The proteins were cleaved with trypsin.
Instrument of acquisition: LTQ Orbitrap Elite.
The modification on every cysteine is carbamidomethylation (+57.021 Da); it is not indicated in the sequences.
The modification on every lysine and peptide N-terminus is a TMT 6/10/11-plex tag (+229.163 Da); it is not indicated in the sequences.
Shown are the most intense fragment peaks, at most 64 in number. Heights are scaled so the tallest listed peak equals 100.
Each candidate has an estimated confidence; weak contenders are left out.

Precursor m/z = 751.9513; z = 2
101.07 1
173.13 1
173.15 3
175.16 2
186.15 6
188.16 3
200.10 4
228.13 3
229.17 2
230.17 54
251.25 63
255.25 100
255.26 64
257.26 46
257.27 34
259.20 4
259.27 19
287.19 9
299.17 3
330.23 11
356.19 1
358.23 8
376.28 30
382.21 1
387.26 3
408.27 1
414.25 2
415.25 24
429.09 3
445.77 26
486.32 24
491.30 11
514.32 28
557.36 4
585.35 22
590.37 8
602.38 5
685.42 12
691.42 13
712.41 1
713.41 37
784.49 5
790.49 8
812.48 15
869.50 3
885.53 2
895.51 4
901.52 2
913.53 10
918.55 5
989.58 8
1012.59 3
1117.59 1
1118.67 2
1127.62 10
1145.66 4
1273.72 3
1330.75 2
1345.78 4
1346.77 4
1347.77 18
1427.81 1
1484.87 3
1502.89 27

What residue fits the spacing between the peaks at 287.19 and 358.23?
The separation is 71.04, consistent with alanine (A) at residue mass 71.04.

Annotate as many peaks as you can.
376.28: y1 +K; 491.30: y2 +D; 590.37: y3 +V; 691.42: y4 +T; 790.49: y5 +V; 918.55: y6 +Q; 989.58: y7 +A; 287.19: b1 +G; 358.23: b2 +A; 415.25: b3 +G; 514.32: b4 +V; 585.35: b5 +A; 713.41: b6 +Q; 812.48: b7 +V; 913.53: b8 +T; 1012.59: b9 +V; 1127.62: b10 +D; 901.52: y6-NH3; 895.51: b8-H2O; 259.20: a1; 330.23: a2; 387.26: a3; 486.32: a4; 557.36: a5; 685.42: a6; 784.49: a7; 885.53: a8; 1502.89: parent; 228.13: internal AGV; 299.17: internal VAQ; 356.19: internal GVAQ; 101.07: Imm-Q; 230.17: intact tag

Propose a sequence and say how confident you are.
GAGVAQVTVDK (prob. 99%)

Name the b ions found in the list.
b1, b2, b3, b4, b5, b6, b7, b8, b9 and b10.